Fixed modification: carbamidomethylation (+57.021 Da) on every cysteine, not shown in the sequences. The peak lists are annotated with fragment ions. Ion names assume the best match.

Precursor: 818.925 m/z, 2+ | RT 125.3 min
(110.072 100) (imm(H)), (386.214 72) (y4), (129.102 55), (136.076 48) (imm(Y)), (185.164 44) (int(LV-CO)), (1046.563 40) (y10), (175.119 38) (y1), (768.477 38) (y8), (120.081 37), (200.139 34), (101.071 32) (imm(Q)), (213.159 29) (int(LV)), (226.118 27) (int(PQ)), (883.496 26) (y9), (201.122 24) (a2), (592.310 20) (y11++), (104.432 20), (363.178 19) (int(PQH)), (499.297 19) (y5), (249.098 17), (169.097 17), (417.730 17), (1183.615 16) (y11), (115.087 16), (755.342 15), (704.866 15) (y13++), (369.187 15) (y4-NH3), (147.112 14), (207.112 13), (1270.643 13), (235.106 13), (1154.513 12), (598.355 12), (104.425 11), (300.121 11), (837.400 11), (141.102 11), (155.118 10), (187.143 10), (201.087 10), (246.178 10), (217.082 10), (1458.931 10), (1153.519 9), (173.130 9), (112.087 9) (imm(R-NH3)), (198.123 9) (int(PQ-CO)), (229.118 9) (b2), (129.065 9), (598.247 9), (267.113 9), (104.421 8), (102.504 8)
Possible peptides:
#1 VEPQHYDGLVIPGGR (prob. 99%)
Modifications: none
Monoisotopic mass: 1635.8369 Da
Intensity explained: 58%
Cleavages seen: 8 of 14
Source protein: Intracellular protease, PfpI family (L490_1202, A0ABR4R8Y8)
Protein's organism: Bordetella bronchiseptica
Stretches of unproven order: V1-E2, P3-Q4, G8-V10, P12-G14

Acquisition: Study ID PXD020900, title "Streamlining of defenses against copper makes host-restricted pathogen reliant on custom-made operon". Taxonomy: Bordetella bronchiseptica. Experimental condition: material: cells; medium: Stainer-Scholte medium. Enzyme used for proteolysis: trypsin. Analysis was carried out on Q Exactive.